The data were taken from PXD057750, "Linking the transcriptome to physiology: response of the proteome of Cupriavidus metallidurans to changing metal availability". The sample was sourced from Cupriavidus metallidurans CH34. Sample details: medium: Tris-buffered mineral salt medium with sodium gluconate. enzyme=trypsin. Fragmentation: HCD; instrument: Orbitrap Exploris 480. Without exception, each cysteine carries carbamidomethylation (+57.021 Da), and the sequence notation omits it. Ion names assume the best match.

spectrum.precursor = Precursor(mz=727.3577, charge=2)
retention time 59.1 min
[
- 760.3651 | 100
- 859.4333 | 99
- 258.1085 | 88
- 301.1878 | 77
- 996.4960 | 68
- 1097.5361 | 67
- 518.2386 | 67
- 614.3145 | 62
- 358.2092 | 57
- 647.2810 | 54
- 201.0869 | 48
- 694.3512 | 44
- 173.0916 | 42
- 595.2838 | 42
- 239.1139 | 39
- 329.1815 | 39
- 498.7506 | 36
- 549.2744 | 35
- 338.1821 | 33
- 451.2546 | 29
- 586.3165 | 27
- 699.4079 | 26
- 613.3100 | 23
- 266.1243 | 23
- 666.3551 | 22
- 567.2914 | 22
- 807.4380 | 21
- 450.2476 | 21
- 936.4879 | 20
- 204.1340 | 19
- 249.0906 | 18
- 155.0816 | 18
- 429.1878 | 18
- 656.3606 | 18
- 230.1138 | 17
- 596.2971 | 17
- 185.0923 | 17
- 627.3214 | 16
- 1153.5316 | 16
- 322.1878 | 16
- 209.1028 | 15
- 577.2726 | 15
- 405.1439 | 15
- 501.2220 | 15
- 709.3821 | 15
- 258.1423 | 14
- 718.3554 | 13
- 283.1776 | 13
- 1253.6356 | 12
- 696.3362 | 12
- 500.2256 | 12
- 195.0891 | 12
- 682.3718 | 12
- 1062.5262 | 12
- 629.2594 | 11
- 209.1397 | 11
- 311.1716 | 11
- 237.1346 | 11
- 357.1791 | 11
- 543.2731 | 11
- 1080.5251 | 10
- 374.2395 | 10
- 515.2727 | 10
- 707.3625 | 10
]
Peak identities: 204.1340 = y(2), 301.1878 = y(3), 358.2092 = y(4), 518.2386 = y(5), 647.2810 = y(6), 760.3651 = y(7), 859.4333 = y(8), 996.4960 = y(9), 498.7506 = y(9) 2+, 1097.5361 = y(10), 549.2744 = y(10) 2+, 1253.6356 = y(12), 627.3214 = y(12) 2+, 201.0869 = b(2), 258.1085 = b(3), 357.1791 = b(4), 595.2838 = b(6), 694.3512 = b(7), 807.4380 = b(8), 936.4879 = b(9), 1153.5316 = b(11), 577.2726 = b(11) 2+, 283.1776 = y(3)-H2O, 1080.5251 = y(10)-NH3, 173.0916 = a(2), 230.1138 = a(3), 329.1815 = a(4), 567.2914 = a(6), 666.3551 = a(7), 718.3554 = precursor-H2O 2+, 155.0816 = int. GP, 209.1397 = int. HV-CO, 237.1346 = int. HV, 239.1139 = int. TH, 338.1821 = int. VTH
Peptide: AEGVTHVIECGPGK
Confidence: 0.99
Modified residues: only the fixed ones | Elemental formula: C61H100N18O21S | Calculated monoisotopic mass: 1452.7031 Da | Precursor error: -1.6 ppm | Explained intensity: 72% | Cleavages seen: 11 of 13 | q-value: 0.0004 | Protein match: Malonyl CoA-acyl carrier protein transacylase (fabD, Q1LKM0) | Taxon: Cupriavidus metallidurans | Specificity: one end was not made by the enzyme